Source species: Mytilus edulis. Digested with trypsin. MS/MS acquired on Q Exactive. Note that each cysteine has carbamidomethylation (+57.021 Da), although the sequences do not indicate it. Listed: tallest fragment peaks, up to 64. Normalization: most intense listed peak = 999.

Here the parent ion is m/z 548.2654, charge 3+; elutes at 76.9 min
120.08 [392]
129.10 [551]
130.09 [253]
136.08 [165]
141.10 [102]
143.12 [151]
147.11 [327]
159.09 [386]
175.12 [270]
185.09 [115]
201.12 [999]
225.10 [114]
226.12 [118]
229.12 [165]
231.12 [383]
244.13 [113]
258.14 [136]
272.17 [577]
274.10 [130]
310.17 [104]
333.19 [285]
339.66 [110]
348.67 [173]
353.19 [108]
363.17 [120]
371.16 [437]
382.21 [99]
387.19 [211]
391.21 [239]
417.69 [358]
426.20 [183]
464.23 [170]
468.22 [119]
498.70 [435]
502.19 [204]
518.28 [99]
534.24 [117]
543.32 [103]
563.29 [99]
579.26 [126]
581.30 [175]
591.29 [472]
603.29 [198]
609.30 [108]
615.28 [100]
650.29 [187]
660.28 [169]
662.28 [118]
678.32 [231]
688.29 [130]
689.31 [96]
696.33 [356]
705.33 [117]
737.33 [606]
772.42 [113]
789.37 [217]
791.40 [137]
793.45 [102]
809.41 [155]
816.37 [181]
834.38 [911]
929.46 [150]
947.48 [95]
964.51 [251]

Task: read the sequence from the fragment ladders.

Taking the precursor at m/z 548.2654 with its charge of 3+, we get a neutral mass of 1641.774 Da.

y series from the C-terminal end, starting value H2O + H+ (19.018):
y1 147.11: +128.09 = K
y2 333.19: +186.08 = W
y3 464.23: +131.04 = M
y4 579.26: +115.03 = D
y5 650.29: +71.03 = A
y6 737.33: +87.04 = S
y7 834.38: +97.05 = P
Subtracting the last y ion from MH+: 808.40 = a gap, left open

The b ladder begins at 1.007 (a proton) and is read from the N-terminus:
b2 229.12: +228.11 = a gap, perhaps D + L/I, or E + V, or M + P
b(n) 609.30: +380.18 = a gap, left open
b(n) 696.33: +87.03 = S
b(n) 809.41: +113.08 = L/I

Result: {228.11}{380.18}SLPSADMWK, incomplete where a mass is shown. I and L are not distinguished.

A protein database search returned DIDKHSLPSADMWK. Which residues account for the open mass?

DI weighs 228.111, for the gap of 228.11.
DKH weighs 380.181, for the gap of 380.18.
Peptide mass: 1641.782 Da (calculated).

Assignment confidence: highly likely, 90%
Peaks accounted for:
201.12  a2
834.38  y7
737.33  y6
129.10  y1-H2O
591.29  b5-H2O
371.16  int. PSAD
159.09  imm W
417.69  y7^2
696.33  b6
147.11  y1
333.19  y2
130.09  y1-NH3
678.32  b6-H2O
502.19  int. PSADM
650.29  y5
816.37  y7-H2O
581.30  a5
348.67  b6^2
464.23  y3
229.12  b2
809.41  b7
929.46  y8-H2O
791.40  b7-H2O
274.10  int. SAD
579.26  y4
468.22  int. DKHS
185.09  int. PS
225.10  int. HS
244.13  int. DK
339.66  b6-H2O^2
353.19  int. KHS
609.30  b5